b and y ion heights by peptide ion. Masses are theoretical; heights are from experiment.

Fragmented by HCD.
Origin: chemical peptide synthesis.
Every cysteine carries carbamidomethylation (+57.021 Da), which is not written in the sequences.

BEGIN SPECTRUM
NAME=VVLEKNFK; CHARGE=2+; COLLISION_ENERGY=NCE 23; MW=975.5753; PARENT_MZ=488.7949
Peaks
147.113 5 "y1"
199.144 39 "b2"
294.181 1 "y2"
312.228 4 "b3"
389.727 47 "y6^2"
408.224 4 "y3"
439.261 30 "y7^2"
441.271 2 "b4"
536.319 9 "y4"
665.362 22 "y5"
683.409 1 "b6"
778.446 100 "y6"
830.477 3 "b7"
877.514 7 "y7"
END SPECTRUM

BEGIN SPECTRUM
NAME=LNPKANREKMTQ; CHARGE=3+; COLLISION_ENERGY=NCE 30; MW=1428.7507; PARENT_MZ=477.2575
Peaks
147.076 10 "y1"
228.134 19 "b2"
248.124 8 "y2"
453.727 1 "y7^2"
489.245 5 "y8^2"
526.304 1 "b9^2"
553.293 10 "y9^2"
591.824 1 "b10^2"
601.819 100 "y10^2"
642.348 3 "b11^2"
658.841 9 "y11^2"
906.446 1 "y7"
977.483 7 "y8"
1105.578 1 "y9"
END SPECTRUM

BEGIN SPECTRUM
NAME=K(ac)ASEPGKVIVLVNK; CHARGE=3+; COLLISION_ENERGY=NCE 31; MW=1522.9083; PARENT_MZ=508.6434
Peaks
147.113 14 "y1"
242.150 41 "b2"
261.156 46 "y2"
329.182 14 "b3"
360.224 24 "y3"
370.701 8 "b7^2"
420.235 24 "b8^2"
456.816 7 "y8^2"
458.225 27 "b4"
473.308 31 "y4"
476.777 10 "b9^2"
485.326 4 "y9^2"
526.311 9 "b10^2"
533.853 100 "y10^2"
572.377 50 "y5"
582.853 4 "b11^2"
612.299 20 "b6"
632.387 2 "b12^2"
641.890 39 "y12^2"
677.409 42 "y13^2"
685.461 55 "y6"
740.394 13 "b7"
784.529 36 "y7"
839.462 17 "b8"
912.624 1 "y8"
952.546 8 "b9"
969.646 6 "y9"
1051.615 8 "b10"
1066.698 13 "y10"
1164.699 3 "b11"
END SPECTRUM

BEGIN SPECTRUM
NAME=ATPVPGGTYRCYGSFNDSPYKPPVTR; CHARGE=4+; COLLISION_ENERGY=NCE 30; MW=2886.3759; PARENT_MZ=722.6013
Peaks
173.092 9 "b2"
175.119 3 "y1"
270.145 1 "b3"
285.174 3 "y5^2"
369.213 3 "b4"
472.288 1 "y4"
479.279 6 "y8^2"
522.795 14 "y9^2"
569.341 28 "y5"
637.330 1 "y11^2"
697.436 4 "y6"
808.046 6 "y21^3"
840.397 100 "y22^3"
860.499 3 "y7"
873.420 4 "y23^3"
905.771 7 "y24^3"
957.552 9 "y8"
1044.584 3 "y9"
1260.092 6 "y22^2"
END SPECTRUM

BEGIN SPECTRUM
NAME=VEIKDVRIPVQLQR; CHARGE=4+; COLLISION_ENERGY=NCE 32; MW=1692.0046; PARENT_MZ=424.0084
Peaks
175.119 41 "y1"
208.634 3 "y3^2"
229.118 53 "b2"
303.178 53 "y2"
318.531 4 "b8^3"
342.202 5 "b3"
350.882 9 "b9^3"
416.262 100 "y3"
420.751 90 "b7^2"
451.277 3 "y11^3"
477.293 48 "b8^2"
505.317 2 "y8^2"
525.819 21 "b9^2"
544.320 44 "y4"
554.851 18 "y9^2"
575.353 22 "b10^2"
585.324 12 "b5"
612.365 19 "y10^2"
639.382 4 "b11^2"
643.389 1 "y5"
676.412 7 "y11^2"
740.441 3 "y6"
840.494 4 "b7"
953.578 3 "b8"
1050.631 2 "b9"
END SPECTRUM

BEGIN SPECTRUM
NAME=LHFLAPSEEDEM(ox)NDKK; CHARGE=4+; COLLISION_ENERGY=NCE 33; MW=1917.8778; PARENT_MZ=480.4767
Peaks
138.108 4 "y2^2"
147.113 19 "y1"
251.150 66 "b2"
275.208 36 "y2"
291.674 1 "b5^2"
326.160 3 "y5^2"
340.200 2 "b6^2"
390.235 6 "y3"
390.681 7 "y6^2"
398.219 100 "b3"
446.522 27 "y11^3"
448.195 9 "y7^2"
504.278 11 "y4"
511.303 50 "b4"
512.716 11 "y8^2"
577.237 8 "y9^2"
582.340 56 "b5"
620.754 30 "y10^2"
651.313 8 "y5"
669.280 24 "y11^2"
780.356 8 "y6"
895.383 9 "y7"
1024.425 8 "y8"
1153.468 2 "y9"
1240.500 3 "y10"
END SPECTRUM

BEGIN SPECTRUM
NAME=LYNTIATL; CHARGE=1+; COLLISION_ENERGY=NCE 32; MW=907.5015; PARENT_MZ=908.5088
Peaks
233.150 9 "y2"
277.155 91 "b2"
304.187 4 "y3"
391.198 62 "b3"
492.245 100 "b4"
605.329 14 "b5"
676.366 7 "b6"
777.414 4 "b7"
END SPECTRUM

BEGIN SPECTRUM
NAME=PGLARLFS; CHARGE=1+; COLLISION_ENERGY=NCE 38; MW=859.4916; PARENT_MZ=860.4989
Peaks
155.081 32 "b2"
268.166 53 "b3"
339.203 36 "b4"
495.304 100 "b5"
608.388 22 "b6"
755.456 45 "b7"
END SPECTRUM

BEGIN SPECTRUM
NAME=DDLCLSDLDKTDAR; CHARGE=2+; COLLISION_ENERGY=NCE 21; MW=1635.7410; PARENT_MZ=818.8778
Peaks
246.156 26 "y2"
344.145 1 "b3"
361.183 2 "y3"
462.231 2 "y4"
504.176 3 "b4"
590.326 4 "y5"
617.260 3 "b5"
647.309 5 "y11^2"
703.851 17 "y12^2"
705.353 2 "y6"
761.364 7 "y13^2"
818.437 100 "y7"
933.464 3 "y8"
1020.496 8 "y9"
1047.430 2 "b9"
1133.580 2 "y10"
1391.599 15 "b12"
END SPECTRUM

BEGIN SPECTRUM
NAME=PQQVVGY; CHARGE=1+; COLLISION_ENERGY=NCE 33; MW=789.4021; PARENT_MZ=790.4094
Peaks
182.081 2 "y1"
226.119 50 "b2"
239.103 3 "y2"
338.171 5 "y3"
354.177 100 "b3"
453.246 59 "b4"
552.314 12 "b5"
565.298 2 "y5"
609.336 2 "b6"
END SPECTRUM

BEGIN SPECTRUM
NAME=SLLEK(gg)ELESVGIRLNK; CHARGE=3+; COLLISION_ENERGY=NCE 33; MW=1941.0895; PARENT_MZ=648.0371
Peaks
147.113 6 "y1"
201.123 60 "b2"
261.156 6 "y2"
314.207 13 "b3"
350.727 4 "y6^2"
374.240 3 "y3"
400.261 4 "y7^2"
443.250 5 "b4"
443.777 13 "y8^2"
508.298 8 "y9^2"
530.341 13 "y4"
564.840 8 "y10^2"
629.362 20 "y11^2"
643.425 7 "y5"
685.388 4 "b5"
700.446 67 "y6"
750.431 51 "y12^2"
799.515 16 "y7"
814.952 58 "y13^2"
871.494 100 "y14^2"
886.547 38 "y8"
927.515 4 "b7"
1015.589 21 "y9"
1056.557 2 "b8"
1128.674 16 "y10"
1143.589 3 "b9"
1257.716 12 "y11"
END SPECTRUM

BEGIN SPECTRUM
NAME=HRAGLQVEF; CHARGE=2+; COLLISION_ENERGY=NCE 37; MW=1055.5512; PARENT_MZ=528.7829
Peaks
166.086 22 "y1"
268.159 5 "b5^2"
294.167 7 "b2"
295.129 2 "y2"
332.188 100 "b6^2"
365.204 1 "b3"
381.722 14 "b7^2"
422.226 4 "b4"
446.243 5 "b8^2"
535.310 27 "b5"
663.369 70 "b6"
762.437 15 "b7"
891.480 8 "b8"
919.500 2 "y8"
END SPECTRUM